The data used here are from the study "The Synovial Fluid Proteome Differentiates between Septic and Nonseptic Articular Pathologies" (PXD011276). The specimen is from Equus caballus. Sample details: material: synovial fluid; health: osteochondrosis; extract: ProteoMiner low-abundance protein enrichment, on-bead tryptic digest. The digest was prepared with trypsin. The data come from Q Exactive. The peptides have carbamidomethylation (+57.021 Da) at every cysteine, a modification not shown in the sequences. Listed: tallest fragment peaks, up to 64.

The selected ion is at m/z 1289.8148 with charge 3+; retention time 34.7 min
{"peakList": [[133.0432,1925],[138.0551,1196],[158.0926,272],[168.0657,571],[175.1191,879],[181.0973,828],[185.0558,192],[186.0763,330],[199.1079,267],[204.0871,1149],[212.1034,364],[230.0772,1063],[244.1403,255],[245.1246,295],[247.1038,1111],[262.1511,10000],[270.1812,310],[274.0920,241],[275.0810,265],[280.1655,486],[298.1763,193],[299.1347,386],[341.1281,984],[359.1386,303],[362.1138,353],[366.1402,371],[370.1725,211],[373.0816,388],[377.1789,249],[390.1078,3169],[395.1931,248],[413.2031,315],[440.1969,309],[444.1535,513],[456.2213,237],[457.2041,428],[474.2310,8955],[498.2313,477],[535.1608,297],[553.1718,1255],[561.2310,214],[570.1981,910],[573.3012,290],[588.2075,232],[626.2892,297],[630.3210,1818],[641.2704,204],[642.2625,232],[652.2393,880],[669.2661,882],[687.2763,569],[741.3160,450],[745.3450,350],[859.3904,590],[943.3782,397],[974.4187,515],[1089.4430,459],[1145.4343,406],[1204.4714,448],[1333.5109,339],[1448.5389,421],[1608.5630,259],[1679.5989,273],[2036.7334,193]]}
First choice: DNCPTVPNSAQQDSDSDGQGDACDEDDDNDGVPDSR (firm, 99%)
Modifications: only the fixed ones | Elemental formula: C145H219N47O74S2 | Theoretical neutral mass: 3866.4260 Da | Error: -0.9 ppm | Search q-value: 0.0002 | Precursor neutral mass: 3866.423 Da
Fragment matches: 175.1191 = y1 | 262.1511 = y2 | 377.1789 = y3 | 474.2310 = y4 | 573.3012 = y5 | 630.3210 = y6 | 745.3450 = y7 | 859.3904 = y8 | 974.4187 = y9 | 1089.4430 = y10 | 1204.4714 = y11 | 1333.5109 = y12 | 1448.5389 = y13 | 1608.5630 = y14 | 1679.5989 = y15 | 2036.7334 = y19 | 230.0772 = b2 | 390.1078 = b3 | 588.2075 = b5 | 687.2763 = b6 | 158.0926 = y1-NH3 | 244.1403 = y2-H2O | 245.1246 = y2-NH3 | 456.2213 = y4-H2O | 457.2041 = y4-NH3 | 373.0816 = b3-NH3 | 570.1981 = b5-H2O | 669.2661 = b6-H2O | 362.1138 = a3 | 181.0973 = internal PT-H2O | 199.1079 = internal PT | 212.1034 = internal PN | 275.0810 = internal NC | 280.1655 = internal PTV-H2O | 298.1763 = internal PTV | 299.1347 = internal PNS | 341.1281 = internal CPT-H2O | 359.1386 = internal CPT | 370.1725 = internal PNSA | 498.2313 = internal PNSAQ | 626.2892 = internal PNSAQQ | 133.0432 = imm(C(cam))